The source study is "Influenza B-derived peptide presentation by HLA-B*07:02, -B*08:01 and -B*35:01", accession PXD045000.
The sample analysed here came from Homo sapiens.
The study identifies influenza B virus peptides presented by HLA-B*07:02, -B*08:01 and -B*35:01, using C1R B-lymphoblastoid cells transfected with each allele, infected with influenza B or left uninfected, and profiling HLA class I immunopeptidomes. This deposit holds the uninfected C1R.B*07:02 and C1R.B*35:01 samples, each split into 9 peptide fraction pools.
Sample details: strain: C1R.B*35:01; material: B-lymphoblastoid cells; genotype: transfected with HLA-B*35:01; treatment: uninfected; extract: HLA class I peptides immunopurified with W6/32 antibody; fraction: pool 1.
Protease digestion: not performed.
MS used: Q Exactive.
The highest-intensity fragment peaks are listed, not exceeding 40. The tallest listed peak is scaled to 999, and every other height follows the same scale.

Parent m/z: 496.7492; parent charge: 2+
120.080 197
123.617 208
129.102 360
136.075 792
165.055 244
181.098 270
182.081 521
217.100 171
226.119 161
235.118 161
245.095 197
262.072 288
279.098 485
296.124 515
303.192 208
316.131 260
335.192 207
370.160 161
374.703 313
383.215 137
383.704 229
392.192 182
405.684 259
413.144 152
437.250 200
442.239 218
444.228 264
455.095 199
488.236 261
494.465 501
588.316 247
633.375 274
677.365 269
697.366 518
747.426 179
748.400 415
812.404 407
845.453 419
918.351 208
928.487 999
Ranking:
* M(ox)PAKGPVNY (0.99)
PTMs: oxidation on M1 | Theoretical neutral mass: 991.4797 Da | Precursor error: +4.2 ppm | Intensity explained: 50% | Bonds covered: 6 of 8 | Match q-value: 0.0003 | Observed mass: 991.484 Da | Order not fixed by the main ion series: G5-V7
Identified fragments: 136.08 immonium Y, 181.10 b2-CH4SO, 182.08 y1, 217.10 a2, 245.10 b2, 279.10 y2-NH3, 296.12 y2, 316.13 b3, 374.70 y7(2+), 437.25 b5-CH4SO, 444.23 b4, 488.24 precursor-NH3(2+), 633.38 b7-CH4SO, 677.37 y6, 697.37 b7, 748.40 y7, 845.45 y8